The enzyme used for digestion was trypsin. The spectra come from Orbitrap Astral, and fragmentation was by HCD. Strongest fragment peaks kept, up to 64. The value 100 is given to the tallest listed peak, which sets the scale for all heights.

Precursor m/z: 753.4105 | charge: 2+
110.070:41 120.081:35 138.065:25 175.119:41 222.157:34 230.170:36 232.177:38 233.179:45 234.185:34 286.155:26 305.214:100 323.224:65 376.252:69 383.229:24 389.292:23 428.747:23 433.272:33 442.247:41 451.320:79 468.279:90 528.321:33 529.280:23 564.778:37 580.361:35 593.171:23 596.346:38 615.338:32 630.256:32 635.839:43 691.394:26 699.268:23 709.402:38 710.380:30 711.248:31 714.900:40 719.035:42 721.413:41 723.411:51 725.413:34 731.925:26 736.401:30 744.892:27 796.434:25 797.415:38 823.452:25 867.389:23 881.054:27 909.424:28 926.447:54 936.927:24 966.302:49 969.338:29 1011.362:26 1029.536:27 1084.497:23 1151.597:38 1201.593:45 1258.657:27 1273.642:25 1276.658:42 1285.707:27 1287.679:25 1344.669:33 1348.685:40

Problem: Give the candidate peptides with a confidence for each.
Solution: [TMTpro]-YQNSEEK[TMTpro]
Confidence: very high

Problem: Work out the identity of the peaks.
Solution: y(1) = 451.320 | y(2) = 580.361 | y(3) = 709.402 | y(4) = 796.434 | b(1) = 468.279 | b(2) = 596.346 | b(3) = 710.380 | b(4) = 797.415 | b(5) = 926.447 | y(3)-18 = 691.394 | b(5)-17 = 909.424 | precursor-17^2 = 744.892 | tag ion = 305.214

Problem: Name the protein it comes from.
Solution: Shootin-1 (SHTN1, A0MZ66), residues 324 to 330.